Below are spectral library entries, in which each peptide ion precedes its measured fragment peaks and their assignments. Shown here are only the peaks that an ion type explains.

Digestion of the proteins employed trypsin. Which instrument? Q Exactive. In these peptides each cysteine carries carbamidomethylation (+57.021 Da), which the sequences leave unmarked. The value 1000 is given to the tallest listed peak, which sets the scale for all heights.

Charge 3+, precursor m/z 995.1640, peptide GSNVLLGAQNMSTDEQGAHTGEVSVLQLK
(101.070,344) <Imm-Q>
(110.071,124) <Imm-H>
(129.065,116) <internal GA>
(129.102,234) <y1-H2O>
(130.086,68) <y1-NH3>
(145.060,138) <b2>
(147.112,245) <y1>
(185.165,70) <internal VL-CO>
(186.124,263) <internal NV-CO>
(202.081,178) <internal SN>
(213.159,72) <internal VL>
(214.118,171) <internal NV>
(231.108,62) <a3>
(241.092,142) <b3-H2O>
(242.149,290) <internal LQ>
(243.108,134) <internal QN>
(246.090,75) <internal NM>
(257.122,161) <internal GAQ>
(259.103,886) <b3>
(260.197,315) <y2>
(284.196,92) <internal LLG>
(301.150,77) <internal SNV>
(314.146,65) <internal AQN>
(327.201,98) <internal NVL>
(330.176,828) <a4>
(358.171,1000) <b4>
(370.243,150) <y3-H2O>
(371.228,258) <y3-NH3>
(388.253,170) <y3>
(443.258,232) <a5>
(453.243,79) <b5-H2O>
(454.228,206) <b5-NH3>
(471.256,343) <b5>
(501.338,423) <y4>
(566.322,69) <b6-H2O>
(567.315,66) <b6-NH3>
(687.438,183) <y6>
(972.566,184) <y9>
(1072.516,68) <y20 2+>
(1073.604,234) <y10>
(1192.066,77) <y23-NH3 2+>
(1200.561,71) <y23 2+>
(1210.674,281) <y11>
(1257.110,60) <y24 2+>
(1338.725,270) <y13>
(1898.948,62) <y18>
(2400.141,213) <y23>
(2513.186,171) <y24>
Reliability: 0.99